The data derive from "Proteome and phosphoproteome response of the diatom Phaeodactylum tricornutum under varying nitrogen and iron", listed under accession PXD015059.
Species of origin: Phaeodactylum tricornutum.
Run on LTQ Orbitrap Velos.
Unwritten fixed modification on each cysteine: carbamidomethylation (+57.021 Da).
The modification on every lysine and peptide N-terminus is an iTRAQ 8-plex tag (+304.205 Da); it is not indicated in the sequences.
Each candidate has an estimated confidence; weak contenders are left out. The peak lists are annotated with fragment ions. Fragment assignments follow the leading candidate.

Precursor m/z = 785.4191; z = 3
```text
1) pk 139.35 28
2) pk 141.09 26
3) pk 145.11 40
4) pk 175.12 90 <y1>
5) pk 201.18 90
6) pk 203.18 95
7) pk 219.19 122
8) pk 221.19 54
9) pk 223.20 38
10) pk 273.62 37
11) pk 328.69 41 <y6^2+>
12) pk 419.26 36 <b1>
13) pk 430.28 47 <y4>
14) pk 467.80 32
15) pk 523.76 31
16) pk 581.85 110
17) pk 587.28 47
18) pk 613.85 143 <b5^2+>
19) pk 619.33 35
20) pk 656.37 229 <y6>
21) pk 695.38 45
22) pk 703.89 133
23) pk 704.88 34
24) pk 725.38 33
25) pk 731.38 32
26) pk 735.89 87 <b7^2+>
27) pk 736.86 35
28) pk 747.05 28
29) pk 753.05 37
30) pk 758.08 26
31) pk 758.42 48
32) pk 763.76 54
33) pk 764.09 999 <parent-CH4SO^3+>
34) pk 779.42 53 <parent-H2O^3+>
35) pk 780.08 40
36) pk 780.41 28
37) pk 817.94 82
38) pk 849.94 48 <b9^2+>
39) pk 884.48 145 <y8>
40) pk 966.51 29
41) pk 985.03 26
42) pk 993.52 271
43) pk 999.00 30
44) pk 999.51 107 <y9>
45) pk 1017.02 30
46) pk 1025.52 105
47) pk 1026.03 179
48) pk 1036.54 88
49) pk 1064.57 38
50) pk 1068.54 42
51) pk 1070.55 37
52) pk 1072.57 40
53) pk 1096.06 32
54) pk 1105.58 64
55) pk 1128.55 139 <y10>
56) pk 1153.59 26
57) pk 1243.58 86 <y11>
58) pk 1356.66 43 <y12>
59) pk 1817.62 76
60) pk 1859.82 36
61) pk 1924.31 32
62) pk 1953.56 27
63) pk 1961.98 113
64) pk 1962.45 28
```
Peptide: NM(+15.99)KLDEDVEPEAIAR
Confidence in the match: near certain, 99%
Not ruled out: none found
Modified residues: oxidation on M2
Molecular formula: C86[13C]14H168N26[15N]2O34S
Calculated mass: 2353.2409 Da
Error: -2.3 ppm
Order not shown by the fragments: M2-K3, V8-E9, P10-E11, A12-A14